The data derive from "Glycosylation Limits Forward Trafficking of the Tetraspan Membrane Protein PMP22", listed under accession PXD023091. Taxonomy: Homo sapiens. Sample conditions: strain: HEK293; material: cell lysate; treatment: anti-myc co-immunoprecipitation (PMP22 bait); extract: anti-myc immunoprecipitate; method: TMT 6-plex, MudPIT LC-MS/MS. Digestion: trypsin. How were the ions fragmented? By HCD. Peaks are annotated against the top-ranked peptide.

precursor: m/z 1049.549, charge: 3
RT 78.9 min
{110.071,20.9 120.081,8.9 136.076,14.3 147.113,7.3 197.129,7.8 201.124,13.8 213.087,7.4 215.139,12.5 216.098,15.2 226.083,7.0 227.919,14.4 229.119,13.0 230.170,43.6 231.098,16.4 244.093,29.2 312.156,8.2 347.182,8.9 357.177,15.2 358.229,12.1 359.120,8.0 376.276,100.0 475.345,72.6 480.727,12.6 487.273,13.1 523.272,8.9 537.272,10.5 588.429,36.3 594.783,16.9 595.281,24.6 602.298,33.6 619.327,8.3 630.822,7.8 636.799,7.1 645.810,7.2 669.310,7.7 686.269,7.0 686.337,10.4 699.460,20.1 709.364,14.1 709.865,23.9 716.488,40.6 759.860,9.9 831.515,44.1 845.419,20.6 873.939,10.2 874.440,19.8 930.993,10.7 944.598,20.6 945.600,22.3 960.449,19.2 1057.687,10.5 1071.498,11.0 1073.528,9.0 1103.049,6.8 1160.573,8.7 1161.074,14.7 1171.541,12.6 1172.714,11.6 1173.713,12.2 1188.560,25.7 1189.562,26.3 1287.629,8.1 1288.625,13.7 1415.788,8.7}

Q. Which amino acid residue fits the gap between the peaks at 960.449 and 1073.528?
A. The residue mass of leucine or isoleucine (L/I) is 113.084, which matches the gap of 113.079.

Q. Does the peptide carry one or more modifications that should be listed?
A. Yes, this peptide carries a TMT 6/10/11-plex tag on K4 and a TMT 6/10/11-plex tag on K23.

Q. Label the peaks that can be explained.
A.
y1 376.276
y2 475.345
y3 588.429
y4 716.488
y5 831.515
y6 944.598
y7 1057.687
y8 1172.714
y10 1415.788
b5 845.419
b6 960.449
b6 2+ 480.727
b7 1073.528
b7 2+ 537.272
b8 1188.560
b8 2+ 594.783
b9 1287.629
y4-NH3 699.460
b8-NH3 1171.541
int(LT-H2O) 197.129
int(VT) 201.124
int(TE-H2O) 213.087
int(LT) 215.139
int(TN) 216.098
int(NE-H2O) 226.083
int(DL) 229.119
int(TE) 231.098
int(NE) 244.093
int(LDQ) 357.177
int(NED) 359.120
intact tag 230.170
b8 2+ 13C 595.281
y6 13C 945.600
y8 13C 1173.713
b8 13C 1189.562

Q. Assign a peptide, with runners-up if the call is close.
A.
#1 QEDK[TMT6plex]DDLDVTELTNEDLLDQLVK[TMT6plex] | secure, 98%